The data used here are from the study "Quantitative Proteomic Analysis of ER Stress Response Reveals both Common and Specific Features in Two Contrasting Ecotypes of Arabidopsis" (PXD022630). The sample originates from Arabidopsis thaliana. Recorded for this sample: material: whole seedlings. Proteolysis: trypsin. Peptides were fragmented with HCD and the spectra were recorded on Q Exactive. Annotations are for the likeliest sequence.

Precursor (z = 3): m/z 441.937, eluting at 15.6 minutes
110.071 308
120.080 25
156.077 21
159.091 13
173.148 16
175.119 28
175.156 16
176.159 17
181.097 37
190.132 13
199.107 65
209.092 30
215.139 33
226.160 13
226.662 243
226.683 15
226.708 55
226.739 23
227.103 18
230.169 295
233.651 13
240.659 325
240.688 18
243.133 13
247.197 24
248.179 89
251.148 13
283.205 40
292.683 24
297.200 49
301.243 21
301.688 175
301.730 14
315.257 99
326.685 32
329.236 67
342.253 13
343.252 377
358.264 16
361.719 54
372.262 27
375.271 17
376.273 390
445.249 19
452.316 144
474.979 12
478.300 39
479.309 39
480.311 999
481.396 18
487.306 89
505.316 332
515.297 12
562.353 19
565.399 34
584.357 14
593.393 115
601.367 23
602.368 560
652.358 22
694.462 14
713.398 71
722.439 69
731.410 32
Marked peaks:
376.273: y1 +K[TMT6plex]
505.316: y2 +E
602.368: y3 +P
301.688: y3++
731.410: y4 +E
343.252: b1 +[TMT6plex]-L
480.311: b2 +H
240.659: b2++
593.393: b3 +L
297.200: b3++
722.439: b4 +E
361.719: b4++
358.264: y1-H2O
487.306: y2-H2O
584.357: y3-H2O
292.683: y3-H2O++
713.398: y4-H2O
315.257: a1
452.316: a2
565.399: a3
199.107: int(EP-CO)
209.092: int(EP-H2O)
215.139: int(LE-CO)
227.103: int(EP)
243.133: int(LE)
251.148: int(HL)
110.071: immonium H
230.169: tag ion
Putative peptide: [TMT6plex]-LHLEPEK[TMT6plex] 99%
Mods: a TMT 6/10/11-plex tag on the N-terminus and a TMT 6/10/11-plex tag on K7
Chemical formula: C55[13C]8H104N12[15N]2O16
Calculated mass: 1322.7964 Da
Bond coverage: 6 of 6
From protein: Phragmoplastin DRP1C (DRP1C, Q8LF21)
Protein positions: 496-502
Protein's organism: Arabidopsis thaliana
Precursor neutral mass: 1322.789 Da
Order not fixed by the main ion series: none